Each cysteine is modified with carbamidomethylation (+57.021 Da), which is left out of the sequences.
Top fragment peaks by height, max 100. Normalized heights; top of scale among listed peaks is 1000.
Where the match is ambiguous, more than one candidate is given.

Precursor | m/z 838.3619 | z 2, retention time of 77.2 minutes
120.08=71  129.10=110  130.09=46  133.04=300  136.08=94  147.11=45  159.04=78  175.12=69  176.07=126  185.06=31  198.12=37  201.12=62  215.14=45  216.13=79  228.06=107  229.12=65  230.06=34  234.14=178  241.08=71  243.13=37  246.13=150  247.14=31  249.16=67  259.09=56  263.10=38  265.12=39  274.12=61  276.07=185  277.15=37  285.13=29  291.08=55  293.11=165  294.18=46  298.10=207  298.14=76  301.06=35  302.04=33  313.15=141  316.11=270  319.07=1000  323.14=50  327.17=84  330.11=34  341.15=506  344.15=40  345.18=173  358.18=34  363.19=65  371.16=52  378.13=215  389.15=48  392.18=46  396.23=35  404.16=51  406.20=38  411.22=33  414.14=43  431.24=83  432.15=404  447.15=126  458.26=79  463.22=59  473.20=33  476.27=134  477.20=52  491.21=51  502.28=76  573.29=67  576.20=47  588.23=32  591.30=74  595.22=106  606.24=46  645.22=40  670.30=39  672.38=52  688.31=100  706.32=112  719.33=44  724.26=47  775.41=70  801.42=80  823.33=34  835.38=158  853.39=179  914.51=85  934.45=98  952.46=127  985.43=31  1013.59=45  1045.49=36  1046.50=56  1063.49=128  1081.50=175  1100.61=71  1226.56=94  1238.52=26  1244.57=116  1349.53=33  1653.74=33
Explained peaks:
120.08: imm F
129.10: y(1)-H2O
130.09: y(1)-NH3
133.04: imm C(cam)
136.08: imm Y
147.11: y(1)
159.04: b(1)
201.12: internal EV-CO
215.14: internal LE-CO
216.13: y(2)-H2O
229.12: internal EV
234.14: y(2)
243.13: internal LE
246.13: internal CL-CO
247.14: internal VF
249.16: internal LY-CO
263.10: internal FD
265.12: internal YE-CO
274.12: internal CL
277.15: internal LY
291.08: a(2)
293.11: internal YE
301.06: b(2)-H2O
319.07: b(2)
344.15: internal DDL
345.18: y(3)-H2O
363.19: y(3)
378.13: internal FDD
392.18: internal YEV
404.16: a(3)
406.20: internal LYE
414.14: b(3)-H2O
432.15: b(3)
458.26: y(4)-H2O
476.27: y(4)
477.20: internal VFDD
491.21: internal EVFD
573.29: y(5)-H2O
591.30: y(5)
595.22: b(4)
688.31: y(6)-H2O
706.32: y(6)
724.26: b(5)
823.33: b(6)
835.38: y(7)-H2O
853.39: y(7)
934.45: y(8)-H2O
952.46: y(8)
1063.49: y(9)-H2O
1081.50: y(9)
1226.56: y(10)-H2O
1244.57: y(10)
Possible sequences: {"(carb)-DCLYEVFDDLESK": "99%"}
PTMs: carbamylation on the N-terminus
Calculated mass: 1674.7083 Da
Error: +0.6 ppm
Protein match: Protein FAM118B (FAM118B, Q9BPY3)
Neutral mass: 1674.709 Da
Stretches of unproven order: none

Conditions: Material from Homo sapiens was analysed. The sample: clinical group: histologically normal; time: adult; material: CD4+ T cells; extract: basic reversed-phase peptide fractionation; method: basic reversed-phase fractionation, LTQ Orbitrap Elite; fraction: 19. Proteins were cut into peptides with trypsin. The data were collected using HCD fragmentation.